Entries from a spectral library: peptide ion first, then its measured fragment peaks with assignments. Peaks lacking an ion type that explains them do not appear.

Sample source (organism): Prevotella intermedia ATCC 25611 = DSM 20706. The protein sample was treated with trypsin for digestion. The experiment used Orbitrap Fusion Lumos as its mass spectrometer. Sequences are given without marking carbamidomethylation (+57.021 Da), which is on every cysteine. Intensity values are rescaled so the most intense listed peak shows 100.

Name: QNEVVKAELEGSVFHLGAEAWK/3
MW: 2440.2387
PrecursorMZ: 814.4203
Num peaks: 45
110.0711 53 imm H
120.0806 42 imm F
129.1021 100 y1-H2O+
130.0861 34 y1-NH3+
147.1127 58 y1+
159.0916 57 imm W
201.1236 12 int EV-CO
225.0983 15 b2-H2O+
226.0827 17 b2-NH3+
229.1183 11 int EV
243.1092 18 b2+
285.1346 11 int FH
333.1929 32 y2+
343.1613 11 int NEV
354.1414 26 b3-H2O+
355.1253 38 b3-NH3+
372.1520 42 b3+
404.2302 17 y3+
453.2097 21 b4-H2O+
454.1951 34 b4-NH3+
456.2417 27 y8++
471.2213 19 b4+
529.7747 14 y9++
530.2750 15 y9++ M+1
552.2802 17 b5-H2O+
553.2651 11 b5-NH3+
651.3384 12 y12++
661.3323 68 y6+
774.4167 57 y7+
808.4191 19 precursor-H2O+++
808.7496 46 precursor-NH3+++
825.9162 11 b15-NH3++
834.4234 13 b15++
872.4447 18 y16++
872.9417 21 y16++ M+1
882.4506 11 b16-NH3++
911.4745 56 y8+
936.4877 27 y17++
986.0236 21 y18++
1010.5140 11 b19-H2O++
1046.5244 16 b20-NH3++
1058.5453 51 y9+
1157.6024 13 y10+
1301.6652 21 y12+
1430.7185 15 y13+
Match confidence: 0.99

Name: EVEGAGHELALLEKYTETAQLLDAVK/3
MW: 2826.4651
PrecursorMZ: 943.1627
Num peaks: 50
110.0711 9 imm H
129.1020 100 y1-H2O+
130.0860 22 y1-NH3+
136.0754 15 imm Y
147.1126 33 y1+
187.0713 12 int EG
201.1233 78 a2+
211.1076 16 b2-H2O+
215.1392 9 int EL-CO
229.1182 22 b2+
240.1344 45 int EK-H2O
243.1332 8 int EL
246.1811 12 y2+
258.1450 10 int EK
300.1556 10 int LDA
301.1504 7 int TAQ
317.2185 23 y3+
324.1307 9 int GHE
342.2023 8 int LLD
432.2453 28 y4+
545.3298 25 y5+
658.4142 21 y6+
662.2887 8 b7-H2O+
680.2999 15 b7+
740.4069 9 y13++
786.4720 9 y7+
791.3337 11 b8-H2O+
809.3438 28 b8+
811.4173 10 b15-H2O++
857.5083 18 y8+
904.4167 16 b9-H2O+
922.4250 26 b9+
937.4913 11 precursor-NH3+++
958.5576 26 y9+
975.4537 28 b10-H2O+
993.4640 46 b10+
1078.5541 8 a11+
1087.6052 24 y10+
1088.5393 19 b11-H2O+
1106.5481 49 b11+
1188.6482 60 y11+
1198.6450 8 y22-NH3++
1201.6288 10 b12-H2O+
1219.6337 35 b12+
1330.6632 15 b13-H2O+
1334.6904 8 y12-NH3+
1348.6792 31 b13+
1351.7101 51 y12+
1479.8032 14 y13+
1608.8502 11 y14+
Match confidence: 0.99